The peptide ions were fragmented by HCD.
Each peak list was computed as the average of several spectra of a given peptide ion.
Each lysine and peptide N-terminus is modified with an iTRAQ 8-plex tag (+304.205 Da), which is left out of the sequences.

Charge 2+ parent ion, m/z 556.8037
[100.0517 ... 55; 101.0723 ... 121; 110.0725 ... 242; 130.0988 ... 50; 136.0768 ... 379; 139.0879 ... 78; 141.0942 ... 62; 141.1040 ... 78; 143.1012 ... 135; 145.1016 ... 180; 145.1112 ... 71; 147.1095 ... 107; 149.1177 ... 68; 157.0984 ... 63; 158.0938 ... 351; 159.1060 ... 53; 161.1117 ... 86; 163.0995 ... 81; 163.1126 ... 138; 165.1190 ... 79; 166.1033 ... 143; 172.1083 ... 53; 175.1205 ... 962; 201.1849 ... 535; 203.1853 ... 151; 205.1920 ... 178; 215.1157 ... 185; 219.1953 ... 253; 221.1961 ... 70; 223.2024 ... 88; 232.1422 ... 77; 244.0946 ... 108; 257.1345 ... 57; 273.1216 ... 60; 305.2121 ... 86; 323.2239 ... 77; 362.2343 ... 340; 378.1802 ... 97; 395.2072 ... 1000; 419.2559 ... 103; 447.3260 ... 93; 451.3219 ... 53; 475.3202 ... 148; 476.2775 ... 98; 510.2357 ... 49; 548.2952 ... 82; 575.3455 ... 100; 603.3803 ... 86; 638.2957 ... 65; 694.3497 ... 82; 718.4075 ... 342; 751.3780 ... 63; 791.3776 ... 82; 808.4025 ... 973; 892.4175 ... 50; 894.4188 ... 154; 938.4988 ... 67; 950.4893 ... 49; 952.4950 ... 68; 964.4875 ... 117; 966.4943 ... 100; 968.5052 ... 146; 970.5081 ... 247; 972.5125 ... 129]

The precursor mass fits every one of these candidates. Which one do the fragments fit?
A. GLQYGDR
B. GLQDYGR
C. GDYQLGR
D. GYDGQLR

B fits best.

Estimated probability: 99%
Ion assignments: 101.07 Imm-Q, 136.08 Imm-Y, 158.09 y1-NH3, 175.12 y1, 215.12 y2-NH3, 232.14 y2, 244.09 internal QD, 305.21 whole tag, 362.23 b1, 378.18 y3-NH3, 395.21 y3, 447.33 a2, 475.32 b2, 510.24 y4, 548.30 precursor-NH3++, 603.38 b3, 638.30 y5, 718.41 b4, 751.38 y6, 938.50 b6